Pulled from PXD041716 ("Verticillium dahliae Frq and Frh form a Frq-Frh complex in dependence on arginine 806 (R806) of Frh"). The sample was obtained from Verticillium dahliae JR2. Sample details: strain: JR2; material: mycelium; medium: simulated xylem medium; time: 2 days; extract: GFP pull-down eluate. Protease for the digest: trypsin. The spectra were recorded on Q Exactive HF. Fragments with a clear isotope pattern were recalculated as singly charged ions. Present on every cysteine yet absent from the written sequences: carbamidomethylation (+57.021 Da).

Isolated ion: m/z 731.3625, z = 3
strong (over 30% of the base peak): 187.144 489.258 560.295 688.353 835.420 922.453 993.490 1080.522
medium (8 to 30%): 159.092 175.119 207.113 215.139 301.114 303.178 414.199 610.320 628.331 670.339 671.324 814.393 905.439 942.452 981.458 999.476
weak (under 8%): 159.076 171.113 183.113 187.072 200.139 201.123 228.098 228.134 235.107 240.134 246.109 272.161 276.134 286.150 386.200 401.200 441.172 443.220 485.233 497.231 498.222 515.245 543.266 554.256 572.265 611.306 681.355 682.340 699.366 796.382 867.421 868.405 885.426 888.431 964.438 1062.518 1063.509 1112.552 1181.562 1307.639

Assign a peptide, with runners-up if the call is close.
TLGENIADAGGLSASFQAWQR
Est. probability: 0.99

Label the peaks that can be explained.
* 159.076 = int(SA)
* 159.092 = imm. W
* 171.113 = int(LG)
* 175.119 = y1
* 183.113 = int(LS-H2O)
* 187.072 = int(GE)
* 187.144 = a2
* 200.139 = int(NI-CO)
* 201.123 = int(LS)
* 207.113 = int(SF-CO)
* 215.139 = b2
* 228.098 = int(SAS-H2O)
* 228.134 = int(NI)
* 235.107 = int(SF)
* 246.109 = int(SAS)
* 272.161 = b3
* 276.134 = int(FQ)
* 286.150 = y2-NH3
* 301.114 = int(GEN)
* 303.178 = y2
* 401.200 = b4
* 414.199 = int(LGEN)
* 489.258 = y3
* 497.231 = b5-H2O
* 498.222 = b5-NH3
* 515.245 = b5
* 543.266 = y4-NH3
* 560.295 = y4
* 610.320 = b6-H2O
* 611.306 = b6-NH3
* 628.331 = b6
* 671.324 = y5-NH3
* 681.355 = b7-H2O
* 682.340 = b7-NH3
* 688.353 = y5
* 699.366 = b7
* 796.382 = b8-H2O
* 814.393 = b8
* 835.420 = y6
* 867.421 = b9-H2O
* 868.405 = b9-NH3
* 885.426 = b9
* 922.453 = y7
* 942.452 = b10
* 981.458 = b11-H2O
* 993.490 = y8
* 999.476 = b11
* 1062.518 = y9-H2O
* 1080.522 = y9
* 1112.552 = b12
* 1307.639 = y12

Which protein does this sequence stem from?
Endothelin-converting enzyme (BJF96_g6843, A0A444RT65), residues 640 to 660.